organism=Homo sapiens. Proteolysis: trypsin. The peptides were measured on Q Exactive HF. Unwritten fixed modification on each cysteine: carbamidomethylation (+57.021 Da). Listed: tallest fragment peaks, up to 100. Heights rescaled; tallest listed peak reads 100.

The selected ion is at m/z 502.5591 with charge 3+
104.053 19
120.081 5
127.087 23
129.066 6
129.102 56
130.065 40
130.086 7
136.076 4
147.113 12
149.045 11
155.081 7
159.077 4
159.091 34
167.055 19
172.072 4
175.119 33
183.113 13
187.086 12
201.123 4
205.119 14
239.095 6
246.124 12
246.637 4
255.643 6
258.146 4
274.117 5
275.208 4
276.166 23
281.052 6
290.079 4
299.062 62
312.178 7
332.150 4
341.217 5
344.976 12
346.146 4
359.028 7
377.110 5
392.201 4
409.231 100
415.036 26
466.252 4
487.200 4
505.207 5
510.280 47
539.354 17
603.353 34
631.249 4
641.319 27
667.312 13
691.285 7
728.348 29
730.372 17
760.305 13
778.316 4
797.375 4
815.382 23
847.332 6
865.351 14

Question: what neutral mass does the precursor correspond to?
In daltons, 1504.655, from (m/z − 1.00728) × 3.

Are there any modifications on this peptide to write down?
Yes. To report: deamidation on Q3.

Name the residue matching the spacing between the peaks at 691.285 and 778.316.
Spacing 87.031 -> serine (S), residue mass 87.032.

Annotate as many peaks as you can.
104.053 = M immonium, 159.091 = W immonium, 175.119 = y1, 205.119 = y3++, 246.124 = SW-CO internal, 246.637 = y4-H2O++, 255.643 = y4++, 274.117 = SW internal, 290.079 = CQ[Deamidated] internal, 312.178 = y2, 346.146 = b5++, 377.110 = CQ[Deamidated]S internal, 392.201 = y3-NH3, 409.231 = y3, 487.200 = b4-H2O, 505.207 = b4, 510.280 = y4, 641.319 = y5, 691.285 = b5, 728.348 = y6, 760.305 = b6-H2O, 778.316 = b6, 797.375 = y7-H2O, 815.382 = y7, 847.332 = b7-H2O, 865.351 = b7

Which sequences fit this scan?
KCQ[Deamidated]SWSSMTPHR [high, 95%]

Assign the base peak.
That's y3 at m/z 409.231, in other words the last 3 residues (PHR), charge 1+.

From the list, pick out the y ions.
y1, y2, y3, y4, y5, y6 and y7.